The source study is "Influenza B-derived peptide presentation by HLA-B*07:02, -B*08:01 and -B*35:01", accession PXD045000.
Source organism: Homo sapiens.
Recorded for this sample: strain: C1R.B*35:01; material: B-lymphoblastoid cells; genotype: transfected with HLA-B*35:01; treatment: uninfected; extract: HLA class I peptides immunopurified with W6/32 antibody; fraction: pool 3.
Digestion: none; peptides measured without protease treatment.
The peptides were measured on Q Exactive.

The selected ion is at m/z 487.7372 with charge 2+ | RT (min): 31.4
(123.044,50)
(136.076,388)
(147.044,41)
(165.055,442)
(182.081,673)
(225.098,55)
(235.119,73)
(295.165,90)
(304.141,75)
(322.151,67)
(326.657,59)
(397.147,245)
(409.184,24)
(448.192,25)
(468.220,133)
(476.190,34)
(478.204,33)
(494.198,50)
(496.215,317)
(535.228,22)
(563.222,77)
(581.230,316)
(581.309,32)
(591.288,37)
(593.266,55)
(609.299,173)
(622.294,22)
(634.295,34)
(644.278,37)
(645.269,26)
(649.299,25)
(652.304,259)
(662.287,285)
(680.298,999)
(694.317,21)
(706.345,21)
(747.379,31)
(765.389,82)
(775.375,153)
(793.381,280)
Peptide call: SPHSGDVLY
Estimated confidence: 99%
Molecular formula: C43H63N11O15
Matched intensity: 73%
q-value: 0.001
Source protein: Transcription factor ETV6 (ETV6, P41212)
Neutral mass: 973.460 Da
Order not fixed by the main ion series: S1-H3, G5-D6
Ions assigned:
ion	m/z
imm. Y	136.076
y1	182.081
internal HS	225.098
internal PH	235.119
y2	295.165
b3-H2O	304.141
b3	322.151
internal HSGD	397.147
b4	409.184
b5-H2O	448.192
internal PHSGD	494.198
b6-H2O	563.222
b6	581.230
internal PHSGDV	593.266
a7	652.304
b7-H2O	662.287
b7	680.298
a8	765.389
b8-H2O	775.375
b8	793.381